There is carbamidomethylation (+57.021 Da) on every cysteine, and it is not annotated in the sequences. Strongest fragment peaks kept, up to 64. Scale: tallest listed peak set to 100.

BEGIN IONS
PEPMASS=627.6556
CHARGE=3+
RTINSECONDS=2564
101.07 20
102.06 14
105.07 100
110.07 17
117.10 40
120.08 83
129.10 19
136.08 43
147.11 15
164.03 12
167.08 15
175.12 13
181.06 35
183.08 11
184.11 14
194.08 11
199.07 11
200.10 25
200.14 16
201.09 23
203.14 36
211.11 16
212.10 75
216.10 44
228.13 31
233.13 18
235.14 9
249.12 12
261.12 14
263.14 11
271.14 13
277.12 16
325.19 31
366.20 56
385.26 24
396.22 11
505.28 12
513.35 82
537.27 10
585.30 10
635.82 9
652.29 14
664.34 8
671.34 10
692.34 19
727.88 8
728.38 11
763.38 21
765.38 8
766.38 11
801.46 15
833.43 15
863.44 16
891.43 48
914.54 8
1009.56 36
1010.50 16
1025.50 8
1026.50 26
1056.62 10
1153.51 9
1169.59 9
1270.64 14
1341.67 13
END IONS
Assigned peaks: 147.11 is y1 +K; 513.35 is y4 +PLR; 1009.56 is y8; 505.28 is y8^2+; 1169.59 is y9 +C; 585.30 is y9^2+; 1270.64 is y10 +T; 635.82 is y10^2+; 1341.67 is y11 +A; 671.34 is y11^2+; 727.88 is y12^2+ +L; 833.43 is y14^2+ +PN; 216.10 is b2 +SQ; 129.10 is y1-H2O; 200.14 is y3-NH3^2+; 199.07 is b2-NH3; 325.19 is internal PNL; 396.22 is internal PNLA; 101.07 is imm. Q; 110.07 is imm. H; 120.08 is imm. F; 728.38 is y12^2+ 13C
Proposed sequence: SQPNLATCPFHDPLRK
Assignment confidence: 99%
PTMs: only the fixed ones; Chemical formula: C82H129N25O24S; Theoretical neutral mass: 1879.9363 Da; Mass error: +4.6 ppm; Share of listed intensity explained: 35%; Backbone bonds with an ion: 8 of 15; From protein: Cystatin C (CST3, A0A3Q2I5T2); Residues: 101-116; Taxon: Equus caballus; Residues whose order the peaks leave open: S1-Q2, P3-N4, P9-D12, P13-R15

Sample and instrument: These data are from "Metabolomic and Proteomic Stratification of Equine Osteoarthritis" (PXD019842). The biological material was derived from Equus caballus. The sample: material: synovial fluid; extract: ProteoMiner depleted. Proteolysis: trypsin. Measured on Q Exactive.